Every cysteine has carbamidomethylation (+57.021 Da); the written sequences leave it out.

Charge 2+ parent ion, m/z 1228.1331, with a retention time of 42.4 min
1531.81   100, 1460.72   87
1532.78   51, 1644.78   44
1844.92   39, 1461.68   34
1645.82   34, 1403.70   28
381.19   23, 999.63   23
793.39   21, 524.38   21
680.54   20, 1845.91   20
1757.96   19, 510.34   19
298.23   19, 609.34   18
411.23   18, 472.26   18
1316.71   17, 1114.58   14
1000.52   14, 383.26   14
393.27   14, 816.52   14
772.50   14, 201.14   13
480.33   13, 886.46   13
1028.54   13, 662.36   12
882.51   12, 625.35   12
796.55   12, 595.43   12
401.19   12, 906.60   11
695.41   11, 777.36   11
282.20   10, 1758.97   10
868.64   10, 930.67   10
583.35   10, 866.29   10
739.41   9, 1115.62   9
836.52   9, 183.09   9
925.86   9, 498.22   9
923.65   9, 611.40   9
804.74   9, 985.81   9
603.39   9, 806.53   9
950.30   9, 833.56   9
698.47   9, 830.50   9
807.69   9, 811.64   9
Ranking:
#1 ISVTPISLIAGSSDDLNYVEYAK (prob. 0.99)
Modifications: none
Molecular formula: C110H175N25O38
Precursor error: -0.5 ppm
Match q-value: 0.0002
Measured neutral mass: 2454.252 Da
Order taken from the database: I1-S2, V3-T4, S13-D14, Y21-K23
Ion assignments: 1531.81 (y(14)) | 1460.72 (y(13)) | 1532.78 (y(14)+i) | 1644.78 (y(15)) | 1844.92 (y(17)) | 1461.68 (y(13)+i) | 1645.82 (y(15)+i) | 1403.70 (y(12)) | 381.19 (y(3)) | 999.63 (y(8)) | 680.54 (b(7)-H2O) | 1845.91 (y(17)+i) | 1757.96 (y(16)) | 510.34 (y(4)) | 609.34 (y(5)) | 1316.71 (y(11)) | 1114.58 (y(9)) | 1000.52 (y(8)+i) | 383.26 (b(4)-H2O) | 772.50 (y(6)) | 201.14 (b(2)) | 480.33 (b(5)-H2O) | 886.46 (y(7)) | 401.19 (b(4)) | 906.60 (b(9)-H2O) | 282.20 (b(3)-H2O) | 1758.97 (y(16)+i) | 583.35 (a(6)) | 1115.62 (y(9)+i) | 183.09 (b(2)-H2O) | 498.22 (b(5)) | 611.40 (b(6)) | 698.47 (b(7)) | 811.64 (b(8))

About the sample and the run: The digesting enzyme was trypsin. Fragmentation by HCD; spectra measured on Orbitrap Fusion Lumos. Fragment tolerance: 0.5 m/z.